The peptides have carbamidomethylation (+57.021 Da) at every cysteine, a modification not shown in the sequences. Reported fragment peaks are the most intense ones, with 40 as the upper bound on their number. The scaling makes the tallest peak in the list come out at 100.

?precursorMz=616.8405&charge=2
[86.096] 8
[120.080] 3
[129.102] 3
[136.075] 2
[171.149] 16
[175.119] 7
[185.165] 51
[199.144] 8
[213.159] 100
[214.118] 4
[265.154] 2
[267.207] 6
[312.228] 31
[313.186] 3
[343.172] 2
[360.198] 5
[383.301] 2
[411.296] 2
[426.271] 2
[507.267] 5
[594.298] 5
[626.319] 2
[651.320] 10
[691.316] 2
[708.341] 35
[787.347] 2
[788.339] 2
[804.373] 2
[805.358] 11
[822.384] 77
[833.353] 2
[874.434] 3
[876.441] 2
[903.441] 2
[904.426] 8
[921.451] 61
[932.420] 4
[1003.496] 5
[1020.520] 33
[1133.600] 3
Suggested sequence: VLVVNGGSFGQR - 99%
Modified residues: none | Error: -0.7 ppm | Matched intensity: 95% | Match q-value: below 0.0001 | Precursor neutral mass: 1231.666 Da | Residues the ladder does not order: G10-Q11
Matched peaks:
* 213.16 = b2+
* 822.38 = y8+
* 921.45 = y9+
* 185.17 = a2+
* 708.34 = y7+
* 1020.52 = y10+
* 312.23 = b3+
* 171.15 = internal-VV-CO
* 805.36 = y8-NH3+
* 651.32 = y6+
* 86.10 = imm L/I
* 904.43 = y9-NH3+
* 199.14 = internal-VV
* 175.12 = y1+
* 594.30 = y5+
* 360.20 = y3+
* 1003.50 = y10-NH3+
* 507.27 = y4+
* 214.12 = internal-VN
* 120.08 = imm F
* 313.19 = internal-VVN
* 1133.60 = y11+
* 411.30 = b4+
* 343.17 = y3-NH3+
* 691.32 = y7-NH3+
* 383.30 = a4+
* 903.44 = y9-H2O+
* 804.37 = y8-H2O+
* 426.27 = internal-LVVN

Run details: Organism of origin: Prevotella intermedia ATCC 25611 = DSM 20706. Conditions of this sample: strain: ATCC 25611; medium: brain-heart infusion and tryptic soy broth with hemin, vitamin K and cysteine; time: 24 h growth. Protease: trypsin. The mass spectrometer was Orbitrap Fusion Lumos.